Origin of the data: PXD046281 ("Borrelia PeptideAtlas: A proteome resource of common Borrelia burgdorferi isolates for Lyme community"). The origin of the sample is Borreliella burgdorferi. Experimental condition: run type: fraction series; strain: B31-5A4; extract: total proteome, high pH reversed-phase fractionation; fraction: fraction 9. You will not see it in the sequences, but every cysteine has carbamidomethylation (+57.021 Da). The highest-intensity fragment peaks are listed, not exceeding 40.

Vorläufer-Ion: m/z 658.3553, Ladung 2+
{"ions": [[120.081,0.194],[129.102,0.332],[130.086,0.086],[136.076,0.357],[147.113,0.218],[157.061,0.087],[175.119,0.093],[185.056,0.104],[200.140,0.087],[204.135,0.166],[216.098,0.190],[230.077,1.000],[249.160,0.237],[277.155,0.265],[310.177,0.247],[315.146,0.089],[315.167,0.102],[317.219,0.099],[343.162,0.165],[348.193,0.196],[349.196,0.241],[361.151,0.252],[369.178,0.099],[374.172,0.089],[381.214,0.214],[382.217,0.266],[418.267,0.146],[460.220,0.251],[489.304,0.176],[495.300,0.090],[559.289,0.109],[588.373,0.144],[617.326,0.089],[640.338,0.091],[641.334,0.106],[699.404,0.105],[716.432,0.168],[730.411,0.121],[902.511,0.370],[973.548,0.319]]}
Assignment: NN(+0.98)IAWQVATLGK
Probability: 50%
Other contenders: N(+0.98)NIAWQVATLGK, 45%
Localization is not certain.
Neutral mass: 1314.696 Da
Peak annotations, taking the likeliest candidate: 147.113 is y1 +K | 204.135 is y2 +G | 317.219 is y3 +L | 418.267 is y4 +T | 489.304 is y5 +A | 588.373 is y6 +V | 716.432 is y7 +Q | 902.511 is y8 +W | 973.548 is y9 +A | 230.077 is b2 +NN(+0.98) | 343.162 is b3 +I | 129.102 is y1-H2O | 130.086 is y1-NH3 | 699.404 is y7-NH3 | 315.167 is a3 | 315.146 is WQ internal